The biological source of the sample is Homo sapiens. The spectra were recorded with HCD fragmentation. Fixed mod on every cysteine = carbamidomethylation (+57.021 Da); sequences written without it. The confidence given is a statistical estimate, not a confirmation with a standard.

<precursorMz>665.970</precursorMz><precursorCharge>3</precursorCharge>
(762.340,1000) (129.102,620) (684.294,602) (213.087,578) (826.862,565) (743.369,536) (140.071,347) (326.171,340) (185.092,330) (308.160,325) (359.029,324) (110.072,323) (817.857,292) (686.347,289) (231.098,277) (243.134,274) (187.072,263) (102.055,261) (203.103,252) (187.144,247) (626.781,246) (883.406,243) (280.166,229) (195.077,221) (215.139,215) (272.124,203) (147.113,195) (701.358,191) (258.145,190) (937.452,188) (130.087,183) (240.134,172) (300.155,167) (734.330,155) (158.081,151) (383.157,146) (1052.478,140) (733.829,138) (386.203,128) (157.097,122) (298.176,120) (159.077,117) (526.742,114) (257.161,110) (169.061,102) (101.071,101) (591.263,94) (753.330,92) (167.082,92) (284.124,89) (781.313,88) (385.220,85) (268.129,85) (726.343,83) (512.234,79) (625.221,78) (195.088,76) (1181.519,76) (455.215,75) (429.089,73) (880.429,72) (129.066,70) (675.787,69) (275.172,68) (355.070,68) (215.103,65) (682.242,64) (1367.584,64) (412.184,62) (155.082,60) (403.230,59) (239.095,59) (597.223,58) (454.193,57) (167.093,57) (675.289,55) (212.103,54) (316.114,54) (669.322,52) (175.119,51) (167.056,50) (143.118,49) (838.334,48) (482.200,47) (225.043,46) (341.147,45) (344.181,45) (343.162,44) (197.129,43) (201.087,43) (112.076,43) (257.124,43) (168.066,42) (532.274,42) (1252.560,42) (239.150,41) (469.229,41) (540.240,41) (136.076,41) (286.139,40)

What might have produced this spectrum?
ETIEGVDAEDGHGPGEQQK
ID confidence: 99%

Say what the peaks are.
y15 2+ 762.340
y1-H2O 129.102
y13 2+ 684.294
b2-H2O 213.087
y16 2+ 826.862
y7 743.369
b3-H2O 326.171
immonium H 110.072
y16-H2O 2+ 817.857
y6 686.347
b2 231.098
int(IE) 243.134
int(EG) 187.072
a1 102.055
a2 203.103
int(TI-CO) 187.144
y12 2+ 626.781
y17 2+ 883.406
int(TI) 215.139
int(GVD) 272.124
y1 147.113
y2-NH3 258.145
y9 937.452
y1-NH3 130.087
int(IEG) 300.155
y14 2+ isotope 734.330
y10 1052.478
y14 2+ 733.829
y3-NH3 386.203
int(GV) 157.097
int(EG-CO) 159.077
y10 2+ 526.742
y2-H2O 257.161
int(EG-H2O) 169.061
immonium Q 101.071
y11 2+ 591.263
y15-H2O 2+ 753.330
int(PGE) 284.124
y3-H2O 385.220
int(EGV-H2O) 268.129
b5-H2O 512.234
int(GH) 195.088
y11 1181.519
b4-H2O 455.215
y8 880.429
y13-NH3 2+ 675.787
y2 275.172
int(VD) 215.103
y13 1367.584
int(PGEQ) 412.184
int(GP) 155.082
y3 403.230
int(GH-CO) 167.093
y13-H2O 2+ 675.289
int(GPG) 212.103
int(DAE) 316.114
y6-NH3 669.322
int(GPGE) 341.147
b3 344.181
int(GVDA) 343.162
int(TI-H2O) 197.129
int(AE) 201.087
int(QQ) 257.124
y4 532.274
y12 1252.560
y9 2+ 469.229
int(PGEQQ) 540.240
int(EGV) 286.139

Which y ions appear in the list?
y1, y2, y3, y4, y6, y7, y8, y9, y10, y11, y12, y13, y14, y15, y16 and y17.

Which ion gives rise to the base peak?
The ion observed at m/z 762.340 is y15 2+. It represents the last 15 residues (GVDAEDGHGPGEQQK), charge 2+.

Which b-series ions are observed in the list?
b2 and b3.

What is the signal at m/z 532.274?
Ion: y4. m/z: 532.274. Corresponds to the last 4 residues (EQQK), charge 1+.